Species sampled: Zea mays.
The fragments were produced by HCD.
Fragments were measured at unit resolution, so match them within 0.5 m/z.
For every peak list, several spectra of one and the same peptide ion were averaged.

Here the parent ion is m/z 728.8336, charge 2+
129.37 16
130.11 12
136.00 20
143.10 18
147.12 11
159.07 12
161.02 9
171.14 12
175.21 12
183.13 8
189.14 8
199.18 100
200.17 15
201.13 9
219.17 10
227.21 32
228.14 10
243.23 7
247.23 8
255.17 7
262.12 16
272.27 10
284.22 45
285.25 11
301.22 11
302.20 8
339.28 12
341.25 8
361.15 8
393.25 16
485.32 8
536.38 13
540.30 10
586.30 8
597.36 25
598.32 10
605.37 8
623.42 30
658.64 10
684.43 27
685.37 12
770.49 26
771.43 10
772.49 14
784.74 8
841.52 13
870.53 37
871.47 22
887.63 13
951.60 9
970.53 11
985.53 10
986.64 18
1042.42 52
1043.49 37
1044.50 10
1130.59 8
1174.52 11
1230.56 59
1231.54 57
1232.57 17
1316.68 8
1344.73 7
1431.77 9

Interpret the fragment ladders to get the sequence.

A precursor at m/z 728.8336 with charge 2+ means a neutral mass of 1455.653 Da.

y series, C-terminal end first, starting from the mass of water plus a proton (19.018):
y1 147.12: +128.10 = K/Q
y2 262.12: +115.00 = D
y3 393.25: +131.13 = M
y4 540.30: +147.05 = F
y5 597.36: +57.06 = G
y6 684.43: +87.07 = S
y7 870.53: +186.10 = W
y8 985.53: +115.00 = D
y9 1042.42: +56.89 = G
y11 1230.56: +188.14 = a mass that would fit G + M, or S + T
Last y ion to whole peptide (MH+): 226.10 = a mass that would fit E + P, or L/I + L/I

b series, N-terminal residue first, counted from a proton (1.007):
b2 227.21: +226.20 = a mass that would fit E + P, or L/I + L/I
b3 284.22: +57.01 = G

Given the precursor mass, the b ion at 284.22 and the y ion at 1042.42 break bonds that are 131.03 apart: M

Together the steps give [gap 226.20]GMGDWSGFMD(K/Q), with each open stretch written as its mass.

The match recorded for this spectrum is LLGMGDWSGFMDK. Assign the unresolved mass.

226.20 = LL (calculated 226.168)
The whole peptide comes to 1455.653 Da, against 1455.653 measured.

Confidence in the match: 99%
Annotation: y(1)-NH3 = 130.11; y(1) = 147.12; imm. W = 159.07; a(2) = 199.18; b(2) = 227.21; y(2) = 262.12; b(3) = 284.22; y(3) = 393.25; y(4) = 540.30; y(5) = 597.36; y(5) iso1 = 598.32; y(6) = 684.43; y(6) iso1 = 685.37; y(7) = 870.53; y(7) iso1 = 871.47; y(8) = 985.53; y(9) = 1042.42; y(9) iso1 = 1043.49; y(11) = 1230.56; y(11) iso1 = 1231.54